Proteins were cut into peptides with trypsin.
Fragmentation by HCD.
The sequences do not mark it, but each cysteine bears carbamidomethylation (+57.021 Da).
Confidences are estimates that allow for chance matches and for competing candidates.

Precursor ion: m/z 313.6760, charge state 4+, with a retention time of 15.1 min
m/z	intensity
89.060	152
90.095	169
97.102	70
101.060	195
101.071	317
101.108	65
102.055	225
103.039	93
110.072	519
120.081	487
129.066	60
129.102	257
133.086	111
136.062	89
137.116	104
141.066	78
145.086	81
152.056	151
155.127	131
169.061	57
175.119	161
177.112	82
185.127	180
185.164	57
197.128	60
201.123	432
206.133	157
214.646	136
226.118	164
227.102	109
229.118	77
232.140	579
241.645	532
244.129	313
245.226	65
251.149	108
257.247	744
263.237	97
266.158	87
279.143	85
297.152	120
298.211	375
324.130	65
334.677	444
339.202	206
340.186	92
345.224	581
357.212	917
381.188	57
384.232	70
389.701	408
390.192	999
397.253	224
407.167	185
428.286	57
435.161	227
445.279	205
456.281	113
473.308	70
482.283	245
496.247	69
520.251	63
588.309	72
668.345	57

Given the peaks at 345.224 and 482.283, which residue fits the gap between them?
With a residue mass of 137.059, histidine (H) matches the gap of 137.059.

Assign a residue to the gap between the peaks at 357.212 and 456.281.
The spacing comes out at 99.069. That corresponds to valine (V), residue mass 99.068.

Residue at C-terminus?
R, that is, arginine.

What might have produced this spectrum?
1) KDLVQGEHLGR - 0.99

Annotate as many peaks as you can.
y1 175.119, y2 232.140, y3 345.224, y4 482.283, y4++ 241.645, y6 668.345, y6++ 334.677, b2 244.129, b3 357.212, b4 456.281, y7-H2O++ 389.701, y7-NH3++ 390.192, b2-H2O 226.118, b2-NH3 227.102, b3-H2O 339.202, b3-NH3 340.186, a1 101.108, a4 428.286, internal DL-CO 201.123, internal DL 229.118, internal HL 251.149, internal GEH 324.130, imm Q 101.071, imm E 102.055, imm H 110.072

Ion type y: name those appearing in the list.
y1, y2, y3, y4 and y6.